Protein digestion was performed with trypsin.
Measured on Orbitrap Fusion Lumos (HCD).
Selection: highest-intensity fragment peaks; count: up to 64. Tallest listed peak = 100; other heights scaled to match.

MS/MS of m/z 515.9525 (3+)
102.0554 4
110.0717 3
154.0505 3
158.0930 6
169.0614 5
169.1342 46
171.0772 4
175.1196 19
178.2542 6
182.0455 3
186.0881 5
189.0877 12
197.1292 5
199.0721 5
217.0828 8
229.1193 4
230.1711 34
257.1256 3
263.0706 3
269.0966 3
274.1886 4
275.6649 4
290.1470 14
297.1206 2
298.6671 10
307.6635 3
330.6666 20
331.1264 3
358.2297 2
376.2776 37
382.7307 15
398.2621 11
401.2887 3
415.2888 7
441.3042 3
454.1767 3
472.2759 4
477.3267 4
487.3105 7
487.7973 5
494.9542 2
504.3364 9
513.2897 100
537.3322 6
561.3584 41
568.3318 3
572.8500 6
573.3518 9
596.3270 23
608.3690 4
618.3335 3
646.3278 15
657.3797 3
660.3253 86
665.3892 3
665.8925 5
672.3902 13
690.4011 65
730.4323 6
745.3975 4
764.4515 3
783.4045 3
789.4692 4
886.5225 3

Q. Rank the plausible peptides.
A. [+229.1629]-PADM[+15.9949]PVEGQK[+229.1629]
Estimated confidence: almost certain
Other contenders: nothing close

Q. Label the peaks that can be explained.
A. 513.29 b(3); 660.33 b(4); 690.40 y(4); 169.13 int(PV-CO); 561.36 y(3); 376.28 y(1); 230.17 tag ion; 596.33 b(4)-CH4SO; 672.39 y(4)-H2O; 398.26 b(2); 504.34 y(2); 487.31 y(2)-NH3; 158.09 int(GQ-CO); 197.13 int(PV); 186.09 int(GQ); 102.06 imm E; 229.12 int(VE); 789.47 y(5); 263.07 int(DM[+15.9949]); 886.52 y(6)

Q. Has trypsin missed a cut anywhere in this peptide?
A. Missed cleavages: none.

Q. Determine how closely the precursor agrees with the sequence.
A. The expected m/z is 515.9498, making the error +5.3 ppm.

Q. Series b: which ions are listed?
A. b2, b3 and b4.